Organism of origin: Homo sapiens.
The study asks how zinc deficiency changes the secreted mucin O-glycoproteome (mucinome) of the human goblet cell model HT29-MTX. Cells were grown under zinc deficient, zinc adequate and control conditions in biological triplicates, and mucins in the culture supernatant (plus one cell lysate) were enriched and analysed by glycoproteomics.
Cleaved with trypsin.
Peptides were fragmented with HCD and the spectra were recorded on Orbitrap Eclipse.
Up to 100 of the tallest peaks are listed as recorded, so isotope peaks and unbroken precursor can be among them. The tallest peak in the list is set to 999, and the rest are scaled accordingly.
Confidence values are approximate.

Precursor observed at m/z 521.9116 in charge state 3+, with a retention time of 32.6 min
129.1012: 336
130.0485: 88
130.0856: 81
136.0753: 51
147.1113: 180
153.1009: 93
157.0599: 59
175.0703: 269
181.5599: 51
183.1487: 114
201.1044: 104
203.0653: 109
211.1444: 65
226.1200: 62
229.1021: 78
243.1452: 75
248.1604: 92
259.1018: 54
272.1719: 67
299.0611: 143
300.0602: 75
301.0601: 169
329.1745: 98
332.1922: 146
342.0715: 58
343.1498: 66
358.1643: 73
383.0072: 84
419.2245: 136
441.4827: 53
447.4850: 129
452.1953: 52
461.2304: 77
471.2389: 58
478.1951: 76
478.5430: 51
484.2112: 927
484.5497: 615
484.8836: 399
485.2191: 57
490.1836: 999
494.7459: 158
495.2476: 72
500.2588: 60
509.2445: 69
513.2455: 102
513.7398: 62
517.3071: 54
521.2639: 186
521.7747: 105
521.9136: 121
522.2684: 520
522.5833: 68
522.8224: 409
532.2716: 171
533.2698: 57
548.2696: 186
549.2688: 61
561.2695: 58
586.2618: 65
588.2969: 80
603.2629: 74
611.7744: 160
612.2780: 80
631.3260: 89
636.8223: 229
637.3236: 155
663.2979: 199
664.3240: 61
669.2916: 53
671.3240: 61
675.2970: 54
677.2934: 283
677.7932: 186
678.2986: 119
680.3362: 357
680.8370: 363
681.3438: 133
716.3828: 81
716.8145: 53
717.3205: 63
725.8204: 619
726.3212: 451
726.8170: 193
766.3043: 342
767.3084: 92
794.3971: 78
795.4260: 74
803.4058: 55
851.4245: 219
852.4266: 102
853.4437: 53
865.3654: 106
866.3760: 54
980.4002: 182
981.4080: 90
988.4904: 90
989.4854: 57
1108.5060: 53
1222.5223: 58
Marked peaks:
y1 +K 147.1113
y2 +T 248.1604
y4 +GN 419.2245
y5 +E 548.2696
y6 +D 663.2979
y7 +C 766.3043
y8 +V 865.3654
y9 +D 980.4002
y10 +K 1108.5060
y11 +N 1222.5223
y11^2 611.7744
y12^2 +M 677.2934
y13^2 +P 725.8204
b2 +LP 211.1444
y1-H2O 129.1012
y1-NH3 130.0856
y11-NH3^2 603.2629
y13-H2O^2 716.8145
a2 183.1487
precursor^3 521.9136
int. PMNK 471.2389
int. PMNKD 586.2618
y5 iso1 549.2688
y11^2 iso1 612.2780
y12^2 iso1 677.7932
y12^2 iso2 678.2986
y13-H2O^2 iso1 717.3205
y13^2 iso1 726.3212
y13^2 iso2 726.8170
y7 iso1 767.3084
y8 iso1 866.3760
y9 iso1 981.4080
Candidate: LPMNKDVCDEGNTK
Conf.: 99%
Competing matches: none in contention
Modifications: none
Elemental formula: C63H106N18O24S2
Backbone bonds with an ion: 12 of 13
From protein: Vitamin D-binding protein (GC, Q3MHN5)
Residues: 327-340
Species: Bos taurus
Observed mass: 1562.713 Da
Residues whose order the peaks leave open: G11-N12